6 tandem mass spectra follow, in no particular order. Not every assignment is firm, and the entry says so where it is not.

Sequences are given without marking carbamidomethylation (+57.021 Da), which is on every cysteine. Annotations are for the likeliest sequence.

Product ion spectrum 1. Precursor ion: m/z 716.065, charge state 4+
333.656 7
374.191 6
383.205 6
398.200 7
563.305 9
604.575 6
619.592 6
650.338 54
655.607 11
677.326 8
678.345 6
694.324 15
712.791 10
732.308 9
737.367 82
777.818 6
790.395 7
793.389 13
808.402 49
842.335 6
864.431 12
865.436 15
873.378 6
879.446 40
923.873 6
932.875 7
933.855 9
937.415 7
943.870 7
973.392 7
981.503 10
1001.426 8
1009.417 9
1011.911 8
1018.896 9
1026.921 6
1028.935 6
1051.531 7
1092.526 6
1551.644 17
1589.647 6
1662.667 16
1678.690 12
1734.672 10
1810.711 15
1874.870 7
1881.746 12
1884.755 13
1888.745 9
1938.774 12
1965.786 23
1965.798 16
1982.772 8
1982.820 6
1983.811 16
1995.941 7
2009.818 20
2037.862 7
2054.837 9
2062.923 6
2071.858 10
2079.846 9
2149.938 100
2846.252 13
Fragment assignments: 563.305 is y5, 650.338 is y6, 694.324 is b5, 737.367 is y7, 790.395 is y8-H2O, 793.389 is b6, 808.402 is y8, 864.431 is b7, 879.446 is y9, 932.875 is b15-NH3++, 933.855 is y17-H2O++, 1051.531 is y11, 1092.526 is b9, 1810.711 is b14, 1881.746 is b15, 1884.755 is y17, 1965.798 is b16-NH3, 1982.820 is b16, 2149.938 is y20-H2O
ID: EKLCYVALDFEQEM(ox)ATAASSSSLEK, carrying a calcium ion in place of two protons (+37.947 Da) at an undetermined site
Reliability: good
Other candidates: -

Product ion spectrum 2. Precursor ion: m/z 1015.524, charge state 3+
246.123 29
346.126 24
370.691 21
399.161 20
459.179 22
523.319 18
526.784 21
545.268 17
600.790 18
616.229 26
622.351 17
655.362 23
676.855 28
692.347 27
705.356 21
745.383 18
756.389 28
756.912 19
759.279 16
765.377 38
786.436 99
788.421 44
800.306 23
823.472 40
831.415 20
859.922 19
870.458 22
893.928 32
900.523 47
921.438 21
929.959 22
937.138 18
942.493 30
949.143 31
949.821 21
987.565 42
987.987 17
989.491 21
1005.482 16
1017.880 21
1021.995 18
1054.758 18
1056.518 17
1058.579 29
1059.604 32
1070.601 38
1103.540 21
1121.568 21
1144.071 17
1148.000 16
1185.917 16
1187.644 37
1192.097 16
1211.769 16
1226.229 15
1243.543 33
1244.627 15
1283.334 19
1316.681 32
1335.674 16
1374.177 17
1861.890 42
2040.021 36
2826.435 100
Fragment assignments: 346.126 is SEE internal, 459.179 is EEEA internal, 900.523 is y8, 987.565 is y9, 987.987 is y19++, 1058.579 is y10, 1070.601 is b11, 1103.540 is y21-NH3++, 1187.644 is y11, 1316.681 is y12, 1374.177 is y27++, 1861.890 is y18, 2040.021 is b21-H2O, 2826.435 is y28-H2O
ID: TVPPAVTGVTFLSGGQSEEEASINLNAIN(deam)K
Reliability: speculative
Other candidates: TVPPAVTGVTFLSGGQSEEEASIN(deam)LNAINK (speculative); TVPPAVTGVTFLSGGQSEEEASINLN(deam)AINK (speculative)
The peaks do not settle the modification site.

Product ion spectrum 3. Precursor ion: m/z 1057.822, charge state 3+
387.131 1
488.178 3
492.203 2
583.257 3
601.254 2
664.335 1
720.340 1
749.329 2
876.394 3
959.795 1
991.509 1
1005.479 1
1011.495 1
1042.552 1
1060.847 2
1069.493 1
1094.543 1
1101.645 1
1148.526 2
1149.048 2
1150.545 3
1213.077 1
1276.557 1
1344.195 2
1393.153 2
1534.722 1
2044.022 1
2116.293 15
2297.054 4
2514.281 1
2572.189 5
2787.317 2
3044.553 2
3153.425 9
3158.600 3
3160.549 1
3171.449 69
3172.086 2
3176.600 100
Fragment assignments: 387.131 is b3, 488.178 is b4, 583.257 is b5-H2O, 601.254 is b5, 720.340 is y6-H2O, 876.394 is b7, 1069.493 is y9, 1148.526 is y21++, 1393.153 is y25++, 1534.722 is y14
ID: CPETLFQPSFIGMESAGIHETTYN(-nh3)SIMK
Reliability: speculative
Other candidates: -

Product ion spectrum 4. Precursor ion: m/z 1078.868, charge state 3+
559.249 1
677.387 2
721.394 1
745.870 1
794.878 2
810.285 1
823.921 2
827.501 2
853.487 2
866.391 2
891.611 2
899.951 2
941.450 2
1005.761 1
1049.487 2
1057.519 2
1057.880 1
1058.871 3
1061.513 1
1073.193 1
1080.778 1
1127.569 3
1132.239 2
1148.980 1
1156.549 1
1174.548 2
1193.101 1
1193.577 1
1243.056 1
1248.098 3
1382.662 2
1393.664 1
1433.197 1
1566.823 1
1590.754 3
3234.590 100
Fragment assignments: 794.878 is b16++, 823.921 is y14++, 899.951 is b18++, 1073.193 is prec-NH3+++, 1127.569 is y20++, 1248.098 is b24++, 3234.590 is prec
ID: TTGIVLDSGDGVTHNVPIYEGYALPHAIM(ox)R + a sodium ion in place of a proton (+21.982 Da) (site open)
Reliability: speculative
Other candidates: TTGIVLDSGDGVTHNVPIYEGYALP(ox)HAIMR with a sodium ion in place of a proton (+21.982 Da) (unlocalised) (speculative)
The peaks do not settle the modification site.

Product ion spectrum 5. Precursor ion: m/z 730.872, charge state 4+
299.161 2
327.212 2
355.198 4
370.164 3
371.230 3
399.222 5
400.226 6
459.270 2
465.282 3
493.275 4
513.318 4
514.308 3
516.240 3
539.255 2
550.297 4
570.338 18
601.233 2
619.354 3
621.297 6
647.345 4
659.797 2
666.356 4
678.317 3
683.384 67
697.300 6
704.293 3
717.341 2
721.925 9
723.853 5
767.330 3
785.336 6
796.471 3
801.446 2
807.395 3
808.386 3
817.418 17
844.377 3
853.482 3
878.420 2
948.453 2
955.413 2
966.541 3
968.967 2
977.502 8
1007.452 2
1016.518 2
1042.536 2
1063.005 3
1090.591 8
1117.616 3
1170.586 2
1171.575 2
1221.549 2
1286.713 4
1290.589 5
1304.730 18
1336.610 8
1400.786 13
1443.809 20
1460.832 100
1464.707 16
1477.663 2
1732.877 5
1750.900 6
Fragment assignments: 355.198 is P(ox)GIA internal, 400.226 is y4, 465.282 is a6, 493.275 is b6, 513.318 is y5, 550.297 is b7, 570.338 is y6, 619.354 is a8, 647.345 is b8, 666.356 is y7-NH3, 683.384 is y7, 796.471 is y8, 817.418 is b10, 853.482 is y9, 966.541 is y10, 968.967 is b23-H2O++, 1042.536 is b13, 1063.005 is b25++, 1170.586 is b14, 1732.877 is y19-H2O, 1750.900 is y19
ID: GPAGPIGPP(ox)GPAGQPGDKGEGGSP(ox)GLP(ox)GIAGPR
Reliability: speculative
Other candidates: -

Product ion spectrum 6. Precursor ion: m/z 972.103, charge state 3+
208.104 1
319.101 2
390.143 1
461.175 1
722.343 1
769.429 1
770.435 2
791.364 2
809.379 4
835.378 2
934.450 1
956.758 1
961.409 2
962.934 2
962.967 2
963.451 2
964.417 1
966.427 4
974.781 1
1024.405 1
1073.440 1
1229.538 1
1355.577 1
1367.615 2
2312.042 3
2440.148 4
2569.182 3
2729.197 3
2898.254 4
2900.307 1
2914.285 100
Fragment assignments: 769.429 is y7, 791.364 is y14++, 966.427 is prec-NH3+++, 1073.440 is b18++, 1229.538 is b10-NH3, 2312.042 is y20, 2440.148 is y21, 2569.182 is y22, 2729.197 is y23, 2914.285 is prec
ID: GQCEKCQEILSVDCSTNNPAQANLR with a sodium ion in place of a proton (+21.982 Da) (unlocalised)
Reliability: tentative
Other candidates: -

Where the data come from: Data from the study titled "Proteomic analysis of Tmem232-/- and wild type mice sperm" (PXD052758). The analysed material came from Mus musculus. The protease used was trypsin. Instrument for these spectra: timsTOF Pro. Fragments with a clear isotope pattern were recalculated as singly charged ions.